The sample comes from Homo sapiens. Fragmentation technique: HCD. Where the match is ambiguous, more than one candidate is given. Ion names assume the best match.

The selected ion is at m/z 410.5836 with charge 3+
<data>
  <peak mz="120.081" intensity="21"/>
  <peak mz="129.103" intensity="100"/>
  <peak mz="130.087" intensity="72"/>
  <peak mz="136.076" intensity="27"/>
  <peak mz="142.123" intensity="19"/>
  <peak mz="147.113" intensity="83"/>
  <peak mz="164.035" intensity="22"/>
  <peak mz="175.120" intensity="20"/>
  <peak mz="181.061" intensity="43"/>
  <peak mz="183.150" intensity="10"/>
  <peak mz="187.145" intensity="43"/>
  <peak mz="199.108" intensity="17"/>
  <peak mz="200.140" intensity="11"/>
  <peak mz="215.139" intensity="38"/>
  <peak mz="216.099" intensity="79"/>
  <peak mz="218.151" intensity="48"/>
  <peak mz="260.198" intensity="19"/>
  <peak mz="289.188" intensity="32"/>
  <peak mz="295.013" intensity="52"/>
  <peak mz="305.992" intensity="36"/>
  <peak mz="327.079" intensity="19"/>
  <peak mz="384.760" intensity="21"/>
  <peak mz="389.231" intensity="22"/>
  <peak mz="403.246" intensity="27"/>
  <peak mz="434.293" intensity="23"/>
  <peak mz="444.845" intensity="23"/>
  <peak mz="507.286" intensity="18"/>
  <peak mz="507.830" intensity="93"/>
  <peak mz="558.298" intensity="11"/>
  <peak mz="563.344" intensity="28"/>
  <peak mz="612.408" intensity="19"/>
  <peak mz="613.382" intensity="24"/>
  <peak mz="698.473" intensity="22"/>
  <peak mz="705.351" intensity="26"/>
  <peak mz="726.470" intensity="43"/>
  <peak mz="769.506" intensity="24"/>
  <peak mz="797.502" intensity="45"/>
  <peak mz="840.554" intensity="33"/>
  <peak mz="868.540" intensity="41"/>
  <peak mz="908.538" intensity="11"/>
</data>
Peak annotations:
147.11 → y1 +K
218.15 → y2 +A
289.19 → y3 +A
612.41 → y6 +PLI
384.76 → y7²⁺ +R
434.29 → y8²⁺ +V
507.83 → y9²⁺ +F
216.10 → b2 +SQ
129.10 → y1-H2O
130.09 → y1-NH3
200.14 → y2-H2O
563.34 → y10-NH3²⁺
403.25 → int. FVR
120.08 → imm(F)
Putative IDs:
  SQFVRPLIAAK (0.99)
Modified residues: none
Molecular formula: C57H96N16O14
Precursor error: -0.2 ppm
Bonds covered: 7 of 10
Taxon: Homo sapiens
Precursor neutral mass: 1228.729 Da
Stretches of unproven order: S1-Q2, P6-I8